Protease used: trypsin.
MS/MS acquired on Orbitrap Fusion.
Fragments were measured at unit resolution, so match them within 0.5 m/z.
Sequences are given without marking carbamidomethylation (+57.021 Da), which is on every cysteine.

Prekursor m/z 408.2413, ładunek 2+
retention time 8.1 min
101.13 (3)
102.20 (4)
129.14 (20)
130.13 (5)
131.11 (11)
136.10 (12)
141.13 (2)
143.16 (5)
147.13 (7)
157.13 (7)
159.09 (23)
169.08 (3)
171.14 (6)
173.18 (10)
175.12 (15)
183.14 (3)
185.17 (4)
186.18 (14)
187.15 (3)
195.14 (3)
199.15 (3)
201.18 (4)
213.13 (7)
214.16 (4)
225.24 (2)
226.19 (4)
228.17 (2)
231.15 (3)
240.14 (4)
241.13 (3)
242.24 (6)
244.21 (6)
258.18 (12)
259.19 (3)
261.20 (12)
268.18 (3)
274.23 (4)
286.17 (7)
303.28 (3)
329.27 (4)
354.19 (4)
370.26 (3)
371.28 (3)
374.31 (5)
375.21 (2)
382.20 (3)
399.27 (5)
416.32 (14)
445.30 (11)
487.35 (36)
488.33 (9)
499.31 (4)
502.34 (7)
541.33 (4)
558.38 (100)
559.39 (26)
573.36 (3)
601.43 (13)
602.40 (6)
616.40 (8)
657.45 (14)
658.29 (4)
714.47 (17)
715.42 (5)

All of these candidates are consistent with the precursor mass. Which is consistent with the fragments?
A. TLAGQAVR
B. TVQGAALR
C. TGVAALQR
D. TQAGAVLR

Best fit: C
Matched b and y ions stand at 5 for A, 6 for B, 11 for C and 3 for D.

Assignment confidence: 0.99
Ion assignments:
558.38,y5+
487.35,y4+
559.39,y5+ 13C
159.09,b2+
714.47,y7+
175.12,y1+
416.32,y3+
657.45,y6+
258.18,b3+
131.11,a2+
488.33,y4+ 13C
157.13,y1-H2O+
286.17,y2-NH3+
715.42,y7+ 13C
658.29,y6+ 13C
541.33,y5-NH3+
329.27,b4+
240.14,b3-H2O+
303.28,y2+
382.20,b5-H2O+
141.13,b2-H2O+